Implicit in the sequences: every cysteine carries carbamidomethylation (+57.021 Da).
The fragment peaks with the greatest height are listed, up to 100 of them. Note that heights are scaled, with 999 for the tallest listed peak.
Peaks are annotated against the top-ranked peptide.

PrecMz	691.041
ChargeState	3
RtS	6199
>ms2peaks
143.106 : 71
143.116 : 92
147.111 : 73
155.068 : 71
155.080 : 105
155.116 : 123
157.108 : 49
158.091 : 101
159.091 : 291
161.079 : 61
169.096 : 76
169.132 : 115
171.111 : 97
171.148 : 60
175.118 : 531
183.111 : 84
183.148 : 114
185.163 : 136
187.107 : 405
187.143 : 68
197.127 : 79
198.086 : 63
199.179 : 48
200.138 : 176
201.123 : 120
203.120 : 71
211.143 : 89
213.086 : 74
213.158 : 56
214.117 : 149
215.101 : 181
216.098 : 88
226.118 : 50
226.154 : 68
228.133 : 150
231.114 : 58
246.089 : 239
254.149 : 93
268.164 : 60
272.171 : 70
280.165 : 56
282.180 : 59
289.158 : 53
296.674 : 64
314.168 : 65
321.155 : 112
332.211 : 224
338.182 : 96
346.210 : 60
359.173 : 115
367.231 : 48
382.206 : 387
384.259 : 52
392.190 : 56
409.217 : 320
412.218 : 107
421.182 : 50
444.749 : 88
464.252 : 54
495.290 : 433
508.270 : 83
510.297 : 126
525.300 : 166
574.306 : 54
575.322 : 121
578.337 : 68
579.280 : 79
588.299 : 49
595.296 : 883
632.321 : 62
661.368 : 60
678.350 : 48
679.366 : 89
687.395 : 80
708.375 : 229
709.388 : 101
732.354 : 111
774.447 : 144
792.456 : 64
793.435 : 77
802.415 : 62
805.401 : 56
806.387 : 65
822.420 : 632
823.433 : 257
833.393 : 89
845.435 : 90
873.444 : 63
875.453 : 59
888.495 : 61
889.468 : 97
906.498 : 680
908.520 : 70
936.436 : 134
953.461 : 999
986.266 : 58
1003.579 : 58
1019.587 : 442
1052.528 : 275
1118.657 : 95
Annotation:
* 155.080 = int(PG)
* 157.108 = y1-H2O
* 158.091 = y1-NH3
* 159.091 = immonium W
* 161.079 = y2-NH3^2
* 169.132 = int(PV-CO)
* 175.118 = y1
* 183.111 = int(VT-H2O)
* 183.148 = a2
* 185.163 = int(LV-CO)
* 197.127 = int(PV)
* 198.086 = int(TN-H2O)
* 200.138 = int(VQ-CO)
* 201.123 = int(VT)
* 203.120 = int(VM-CO)
* 211.143 = b2
* 213.158 = int(LV)
* 216.098 = int(TN)
* 226.118 = int(QP)
* 228.133 = int(VQ)
* 231.114 = int(VM)
* 246.089 = int(MN)
* 254.149 = int(PGV)
* 268.164 = b3
* 321.155 = y2-NH3
* 338.182 = y2
* 359.173 = int(MNI)
* 367.231 = b4
* 382.206 = int(PGVQ)
* 392.190 = y3-NH3
* 409.217 = y3
* 412.218 = int(PVTN)
* 421.182 = int(WAY)
* 495.290 = b5
* 525.300 = int(PVTNL)
* 595.296 = y4
* 708.375 = y5
* 774.447 = b8-H2O
* 792.456 = b8
* 805.401 = y6-NH3
* 822.420 = y6
* 888.495 = b9-H2O
* 889.468 = b9-NH3
* 906.498 = b9
* 936.436 = y7-NH3
* 953.461 = y7
* 1019.587 = b10
* 1052.528 = y8
* 1118.657 = b11
Top candidate: IPGVQPVTNLVMNIWAYR (0.99)
Modifications: none; Theoretical neutral mass: 2070.1085 Da; Share of listed intensity explained: 68%; Backbone bonds with an ion: 14 of 17; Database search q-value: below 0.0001; Source protein: asparagine synthase (glutamine-hydrolyzing) (NITMOv2_3492, A0A0K2GGA1); Position in protein: 402-419

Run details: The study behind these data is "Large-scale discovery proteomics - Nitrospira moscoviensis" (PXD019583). The sample is from Nitrospira moscoviensis. Sample conditions: run type: fraction series; strain: M-1; genome: NZ_CP011801.1; material: cells; medium: NOB mineral salts medium with nitrite; setting: membrane bioreactor, steady state; extract: soluble protein fraction, high pH reversed-phase fractionated; fraction: high pH fraction 8. Enzyme used for proteolysis: trypsin. Run on Q Exactive.